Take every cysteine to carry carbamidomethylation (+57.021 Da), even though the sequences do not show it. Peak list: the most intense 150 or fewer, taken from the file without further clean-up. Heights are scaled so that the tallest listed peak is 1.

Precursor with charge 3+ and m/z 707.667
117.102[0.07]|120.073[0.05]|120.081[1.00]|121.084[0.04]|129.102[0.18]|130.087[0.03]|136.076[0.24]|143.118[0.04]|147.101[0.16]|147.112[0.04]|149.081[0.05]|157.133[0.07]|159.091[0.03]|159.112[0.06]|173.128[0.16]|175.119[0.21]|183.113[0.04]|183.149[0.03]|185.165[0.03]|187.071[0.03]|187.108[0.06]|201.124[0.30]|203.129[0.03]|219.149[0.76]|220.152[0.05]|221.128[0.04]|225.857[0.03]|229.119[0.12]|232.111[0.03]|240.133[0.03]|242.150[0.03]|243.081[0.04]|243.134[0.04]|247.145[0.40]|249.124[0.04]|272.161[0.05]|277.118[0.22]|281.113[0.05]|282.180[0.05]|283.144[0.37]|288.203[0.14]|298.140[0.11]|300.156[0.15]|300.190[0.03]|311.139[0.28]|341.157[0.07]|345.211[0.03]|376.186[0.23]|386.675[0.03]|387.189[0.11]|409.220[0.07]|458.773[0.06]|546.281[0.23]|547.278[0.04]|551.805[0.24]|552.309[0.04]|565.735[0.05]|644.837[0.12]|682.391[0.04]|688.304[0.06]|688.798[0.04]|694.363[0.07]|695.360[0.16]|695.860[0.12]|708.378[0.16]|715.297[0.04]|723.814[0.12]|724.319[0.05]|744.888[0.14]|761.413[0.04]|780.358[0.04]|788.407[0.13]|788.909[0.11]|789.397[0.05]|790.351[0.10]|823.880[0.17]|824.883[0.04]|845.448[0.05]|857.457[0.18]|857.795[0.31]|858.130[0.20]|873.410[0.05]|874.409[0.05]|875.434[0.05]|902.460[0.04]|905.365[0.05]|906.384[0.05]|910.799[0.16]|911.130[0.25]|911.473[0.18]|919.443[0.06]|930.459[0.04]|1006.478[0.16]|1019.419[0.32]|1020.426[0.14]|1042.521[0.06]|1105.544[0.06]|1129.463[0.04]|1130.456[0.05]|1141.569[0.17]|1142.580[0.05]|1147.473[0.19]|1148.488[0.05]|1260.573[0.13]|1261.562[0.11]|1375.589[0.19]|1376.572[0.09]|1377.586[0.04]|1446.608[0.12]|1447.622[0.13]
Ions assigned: imm(F) at 120.081, imm(F) iso1 at 121.084, internal VS-CO at 159.112, internal SL-CO at 173.128, y1 at 175.119, internal SL-H2O at 183.113, internal AD at 187.071, internal VS at 187.108, internal SL at 201.124, a2 at 219.149, a2 iso1 at 220.152, internal EV at 229.119, internal LQ at 242.150, b2 at 247.145, internal FE-CO at 249.124, internal SLA at 272.161, internal FE at 277.118, internal VSL-H2O at 282.180, internal LAD at 300.156, internal VSL at 300.190, b3 at 376.186, y6-H2O^2 at 386.675, internal SLAD at 387.189, y3 at 409.220, y4 at 546.281, y9-NH3^2 at 565.735, y11^2 at 688.304, y12-NH3^2 at 715.297, y12^2 at 723.814, y12^2 iso1 at 724.319, y13^2 at 780.358, y6 at 790.351, y14^2 at 823.880, y15^2 at 873.410, y7 at 905.365, y8 at 1019.419, y8 iso1 at 1020.426, y9-H2O at 1129.463, y9-NH3 at 1130.456, y9 at 1147.473, y10 at 1260.573, y11 at 1375.589, y12 at 1446.608, y12 iso1 at 1447.622
Assignment: VFEVSLADLQNDEDHSFR
Conf.: 0.99
Modifications: none; Elemental formula: C92H137N25O33; Calculated monoisotopic mass: 2119.9811 Da; Backbone bonds with an ion: 14 of 17; Source protein: Small ribosomal subunit protein eS1 (A0A3Q7I881); Position in protein: 65-82; Measured neutral mass: 2119.979 Da; Residues whose order the peaks leave open: V1-F2, E13-D14, S16-F17

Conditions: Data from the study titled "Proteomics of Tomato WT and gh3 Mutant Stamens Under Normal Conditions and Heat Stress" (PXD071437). Source organism: Solanum lycopersicum. Sample details: strain: Micro-Tom; material: stamens from 10 mm floral buds. Digestion protease: trypsin. The peptides were measured on Q Exactive.